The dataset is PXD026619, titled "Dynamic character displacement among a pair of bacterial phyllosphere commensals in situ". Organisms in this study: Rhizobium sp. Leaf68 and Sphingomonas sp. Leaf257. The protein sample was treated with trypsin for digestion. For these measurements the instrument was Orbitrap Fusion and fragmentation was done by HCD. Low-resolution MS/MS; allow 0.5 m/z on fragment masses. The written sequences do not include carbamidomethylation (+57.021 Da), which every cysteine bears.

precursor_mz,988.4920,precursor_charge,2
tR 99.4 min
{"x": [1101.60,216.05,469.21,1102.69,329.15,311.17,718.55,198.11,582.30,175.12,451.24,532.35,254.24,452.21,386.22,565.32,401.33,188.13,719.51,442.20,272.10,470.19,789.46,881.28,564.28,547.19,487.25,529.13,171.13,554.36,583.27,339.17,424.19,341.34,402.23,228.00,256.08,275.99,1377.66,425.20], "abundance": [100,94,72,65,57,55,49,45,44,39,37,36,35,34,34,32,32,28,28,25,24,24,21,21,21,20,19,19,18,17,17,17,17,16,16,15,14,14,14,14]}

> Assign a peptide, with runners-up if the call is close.
NTIGTICDPNTAWMLLR - 99%

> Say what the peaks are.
[(175.12, "y1"), (401.33, "y3"), (532.35, "y4"), (718.55, "y5"), (789.46, "y6"), (1101.60, "y9"), (881.28, "y15^2+"), (216.05, "b2"), (329.15, "b3"), (386.22, "b4"), (487.25, "b5"), (198.11, "b2-18"), (311.17, "b3-18"), (469.21, "b5-18"), (582.30, "b6-18"), (188.13, "a2"), (719.51, "y5 isotope"), (1102.69, "y9 isotope")]

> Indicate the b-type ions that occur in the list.
b2, b3, b4 and b5.

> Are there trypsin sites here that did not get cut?
None.